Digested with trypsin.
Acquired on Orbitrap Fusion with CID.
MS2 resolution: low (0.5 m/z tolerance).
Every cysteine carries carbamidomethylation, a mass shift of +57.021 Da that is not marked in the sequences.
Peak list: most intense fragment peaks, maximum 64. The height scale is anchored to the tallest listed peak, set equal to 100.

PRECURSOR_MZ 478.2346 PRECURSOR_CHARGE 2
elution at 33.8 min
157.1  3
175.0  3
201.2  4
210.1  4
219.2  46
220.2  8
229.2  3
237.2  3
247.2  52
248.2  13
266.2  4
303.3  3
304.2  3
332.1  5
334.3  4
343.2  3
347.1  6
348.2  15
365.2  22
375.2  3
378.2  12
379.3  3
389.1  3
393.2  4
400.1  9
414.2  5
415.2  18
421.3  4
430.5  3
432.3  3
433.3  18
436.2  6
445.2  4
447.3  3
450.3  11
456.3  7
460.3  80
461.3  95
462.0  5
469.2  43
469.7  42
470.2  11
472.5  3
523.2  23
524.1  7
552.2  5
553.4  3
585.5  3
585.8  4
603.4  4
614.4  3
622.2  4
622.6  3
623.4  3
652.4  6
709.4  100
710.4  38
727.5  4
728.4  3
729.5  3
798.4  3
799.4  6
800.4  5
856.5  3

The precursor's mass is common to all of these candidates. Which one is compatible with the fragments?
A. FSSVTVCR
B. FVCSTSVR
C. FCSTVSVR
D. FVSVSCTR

FVSVSCTR, listed as D. Totals of matched b and y ions: 2 for A, 4 for B, 2 for C and 8 for D.

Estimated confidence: 98%
Ions assigned: 219.2: a2; 229.2: b2-H2O; 247.2: b2; 334.3: b3; 415.2: b4-H2O; 433.3: b4; 436.2: y3; 469.2: precursor-H2O(2+); 523.2: y4; 524.1: y4+i; 622.2: y5; 652.4: a6; 709.4: y6; 710.4: y6+i